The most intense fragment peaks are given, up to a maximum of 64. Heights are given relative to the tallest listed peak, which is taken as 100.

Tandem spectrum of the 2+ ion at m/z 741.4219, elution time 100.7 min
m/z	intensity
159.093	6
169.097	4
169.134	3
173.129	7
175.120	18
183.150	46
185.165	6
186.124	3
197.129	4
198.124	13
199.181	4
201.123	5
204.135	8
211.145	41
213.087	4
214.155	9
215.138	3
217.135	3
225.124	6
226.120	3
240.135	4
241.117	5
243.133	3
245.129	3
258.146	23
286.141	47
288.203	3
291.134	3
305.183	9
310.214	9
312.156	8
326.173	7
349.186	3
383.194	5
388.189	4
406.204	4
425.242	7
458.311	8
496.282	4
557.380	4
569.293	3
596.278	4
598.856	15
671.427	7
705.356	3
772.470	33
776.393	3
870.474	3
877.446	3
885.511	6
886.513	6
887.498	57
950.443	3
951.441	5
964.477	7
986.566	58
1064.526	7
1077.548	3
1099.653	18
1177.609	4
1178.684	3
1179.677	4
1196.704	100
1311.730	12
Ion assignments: y1 +R at 175.12, y2 +I at 288.20, y4 +GL at 458.31, y5 +V at 557.38, y6 +N at 671.43, y7 +T at 772.47, y8 +D at 887.50, y9 +V at 986.57, y10 +L at 1099.65, y11 +P at 1196.70, y11++ at 598.86, y12 +D at 1311.73, b2 +(+57.02)-ID at 286.14, b3 +P at 383.19, b4 +L at 496.28, y8-NH3 at 870.47, y11-H2O at 1178.68, y11-NH3 at 1179.68, b10-NH3 at 1064.53, b11-NH3 at 1177.61, a2 at 258.15, internal PL-CO at 183.15, internal PL at 211.15, internal DP at 213.09, internal PLV at 310.21, internal DPL at 326.17, internal DPLV at 425.24
Rank 1: (+57.02)-IDPLVDTNVGLIR (prob. 80%)
Precursor neutral mass: 1480.829 Da

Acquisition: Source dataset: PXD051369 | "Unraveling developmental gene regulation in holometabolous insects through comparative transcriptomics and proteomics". Sample organism: Bombyx mori. The sample: material: whole animal; time: pupa, day 3 post-pupation; stage: pupa. The peptides come from proteins digested with trypsin. Spectra from Orbitrap Exploris 480, fragmentation method HCD.